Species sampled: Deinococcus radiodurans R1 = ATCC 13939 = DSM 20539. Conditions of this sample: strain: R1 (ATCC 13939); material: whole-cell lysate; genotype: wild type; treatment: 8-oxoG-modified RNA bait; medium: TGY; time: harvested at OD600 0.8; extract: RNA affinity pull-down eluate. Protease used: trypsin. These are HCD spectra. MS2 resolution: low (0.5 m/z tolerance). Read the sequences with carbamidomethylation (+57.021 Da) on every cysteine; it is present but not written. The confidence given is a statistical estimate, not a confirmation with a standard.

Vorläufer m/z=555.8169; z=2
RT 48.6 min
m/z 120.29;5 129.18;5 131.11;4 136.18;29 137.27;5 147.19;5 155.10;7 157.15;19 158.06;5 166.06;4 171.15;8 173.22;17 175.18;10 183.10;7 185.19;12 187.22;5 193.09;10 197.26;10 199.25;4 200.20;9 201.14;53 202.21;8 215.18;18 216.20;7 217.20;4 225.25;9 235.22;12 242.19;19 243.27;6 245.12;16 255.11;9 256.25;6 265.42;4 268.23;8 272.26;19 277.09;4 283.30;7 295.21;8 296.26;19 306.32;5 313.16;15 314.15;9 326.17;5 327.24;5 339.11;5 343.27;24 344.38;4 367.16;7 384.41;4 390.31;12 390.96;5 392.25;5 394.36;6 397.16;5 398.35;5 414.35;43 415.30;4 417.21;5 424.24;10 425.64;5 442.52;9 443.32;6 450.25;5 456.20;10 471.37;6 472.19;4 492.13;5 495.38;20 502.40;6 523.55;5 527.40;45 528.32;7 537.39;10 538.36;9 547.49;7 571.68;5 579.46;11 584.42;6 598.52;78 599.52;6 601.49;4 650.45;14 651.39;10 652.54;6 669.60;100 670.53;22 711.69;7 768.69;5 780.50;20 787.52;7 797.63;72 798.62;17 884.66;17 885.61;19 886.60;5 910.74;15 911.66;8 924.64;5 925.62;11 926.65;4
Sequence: EAIQAAIAAPR (confidence 99%)
Modified residues: none
Formula: C48H83N15O15
Bonds covered: 9 of 10
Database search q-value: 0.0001
From protein: DNA topoisomerase 1 (topA, Q9RUL0)
Protein positions: 172-182
Taxon: Deinococcus radiodurans
Neutral mass: 1109.619 Da
Order not fixed by the main ion series: E1-A2
Annotation:
157.15 y1-H2O
173.22 a2
175.18 y1
183.10 b2-H2O
201.14 b2
272.26 y2
296.26 b3-H2O
343.27 y3
414.35 y4
415.30 y4 13C
424.24 b4-H2O
495.38 b5-H2O
527.40 y5
528.32 y5 13C
584.42 b6
598.52 y6
599.52 y6 13C
669.60 y7
670.53 y7 13C
780.50 y8-NH3
797.63 y8
798.62 y8 13C
910.74 y9
911.66 y9 13C